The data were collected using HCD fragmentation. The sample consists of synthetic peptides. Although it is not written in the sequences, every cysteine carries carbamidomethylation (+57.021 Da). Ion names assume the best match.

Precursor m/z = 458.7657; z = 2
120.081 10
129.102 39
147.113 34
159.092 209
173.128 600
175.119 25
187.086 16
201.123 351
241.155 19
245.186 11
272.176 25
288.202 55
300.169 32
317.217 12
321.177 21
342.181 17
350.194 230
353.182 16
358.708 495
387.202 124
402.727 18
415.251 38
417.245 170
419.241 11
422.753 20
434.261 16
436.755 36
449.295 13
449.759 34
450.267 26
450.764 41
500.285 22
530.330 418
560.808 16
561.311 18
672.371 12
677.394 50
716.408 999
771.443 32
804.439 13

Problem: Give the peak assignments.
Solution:
y1 175.12
y2 288.20
y3 417.25
y4 530.33
y5 716.41
y5^2+ 358.71
y6^2+ 415.25
b2 201.12
b3 387.20
b4 500.29
y5-NH3^2+ 350.19
a2 173.13
precursor-H2O^2+ 449.76
internal-LW-CO 272.18
internal-LW 300.17
imm. W 159.09

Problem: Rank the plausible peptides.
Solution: SLWLELR
Probability correct: 0.99

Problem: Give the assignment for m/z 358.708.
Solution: The ion y5^2+ accounts for m/z 358.708: the last 5 residues (WLELR), charge 2+.